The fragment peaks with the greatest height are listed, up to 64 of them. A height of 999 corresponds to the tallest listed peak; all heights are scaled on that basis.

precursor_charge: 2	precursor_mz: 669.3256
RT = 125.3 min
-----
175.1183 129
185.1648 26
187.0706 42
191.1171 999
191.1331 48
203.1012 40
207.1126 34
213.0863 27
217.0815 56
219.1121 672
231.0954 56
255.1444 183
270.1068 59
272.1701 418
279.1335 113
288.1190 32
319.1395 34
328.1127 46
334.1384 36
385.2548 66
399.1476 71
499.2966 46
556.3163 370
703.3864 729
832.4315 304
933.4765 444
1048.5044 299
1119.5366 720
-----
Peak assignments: y1 +R at 175.1183; y2 +P at 272.1701; y3 +I at 385.2548; y4 +N at 499.2966; y5 +G at 556.3163; y6 +F at 703.3864; y7 +E at 832.4315; y8 +T at 933.4765; y9 +D at 1048.5044; y10 +A at 1119.5366; b2 +AF at 219.1121; y2-NH3 at 255.1444; a2 at 191.1171; int. AD at 187.0706; int. TE-CO at 203.1012; int. TE-H2O at 213.0863; int. DT at 217.0815; int. TE at 231.0954; int. ADT-H2O at 270.1068; int. ADT at 288.1190; int. FGN at 319.1395; int. FAD at 334.1384
Likeliest peptide: AFADTEFGNIPR (confident, 99%)
Modifications: none; Error: -3.4 ppm; Matched intensity: 94%; Precursor neutral mass: 1336.637 Da; Order not fixed by the main ion series: A1-F2

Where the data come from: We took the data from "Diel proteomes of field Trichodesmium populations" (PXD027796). Experimental condition: organism: Trichodesmium; material: colonies of mixed morphology; setting: open ocean surface, subtropical Atlantic; extract: SDS protein extract, tryptic digest. Digestion: trypsin. The data come from Q Exactive HF.